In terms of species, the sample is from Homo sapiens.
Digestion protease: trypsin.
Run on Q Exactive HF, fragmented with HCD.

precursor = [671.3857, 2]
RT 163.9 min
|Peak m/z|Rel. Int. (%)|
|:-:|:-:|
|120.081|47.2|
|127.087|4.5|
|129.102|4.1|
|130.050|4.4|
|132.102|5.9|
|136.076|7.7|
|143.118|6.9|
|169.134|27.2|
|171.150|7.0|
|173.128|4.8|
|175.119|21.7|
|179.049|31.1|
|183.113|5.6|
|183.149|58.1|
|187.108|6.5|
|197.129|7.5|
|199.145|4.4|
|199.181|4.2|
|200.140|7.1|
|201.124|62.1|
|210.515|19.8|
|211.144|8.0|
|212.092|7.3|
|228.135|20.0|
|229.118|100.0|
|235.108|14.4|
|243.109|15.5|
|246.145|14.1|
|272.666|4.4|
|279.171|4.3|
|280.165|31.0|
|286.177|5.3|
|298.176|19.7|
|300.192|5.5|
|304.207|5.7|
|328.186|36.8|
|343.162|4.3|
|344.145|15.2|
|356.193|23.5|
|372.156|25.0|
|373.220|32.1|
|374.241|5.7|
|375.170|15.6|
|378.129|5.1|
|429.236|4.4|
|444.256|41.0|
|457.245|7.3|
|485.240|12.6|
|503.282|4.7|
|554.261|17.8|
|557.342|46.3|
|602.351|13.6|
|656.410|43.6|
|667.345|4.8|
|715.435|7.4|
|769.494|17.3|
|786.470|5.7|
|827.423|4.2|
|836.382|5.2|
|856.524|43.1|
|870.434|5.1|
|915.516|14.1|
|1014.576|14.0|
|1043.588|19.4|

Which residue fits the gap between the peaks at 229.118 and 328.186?
Observed difference: 99.068. Matching residue: valine (V). Residue mass: 99.068.

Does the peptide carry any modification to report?
Negative.

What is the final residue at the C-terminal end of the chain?
That is lysine (K).

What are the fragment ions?
y3 +NLK 374.241, y4 +E 503.282, y5 +V 602.351, y6 +I 715.435, y7 +A 786.470, y8 +E 915.516, y9 +V 1014.576, b2 +DL 229.118, b3 +V 328.186, y1-H2O 129.102, a2 201.124, a3 300.192, internal-VEN 343.162

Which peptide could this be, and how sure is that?
DLVVEAIVENLK
Est. probability: 0.99
Alternative assignments: -

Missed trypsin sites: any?
There are none.

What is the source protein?
Hydroxyacyl-coenzyme A dehydrogenase, mitochondrial (HADH, Q16836), residues 114 to 125.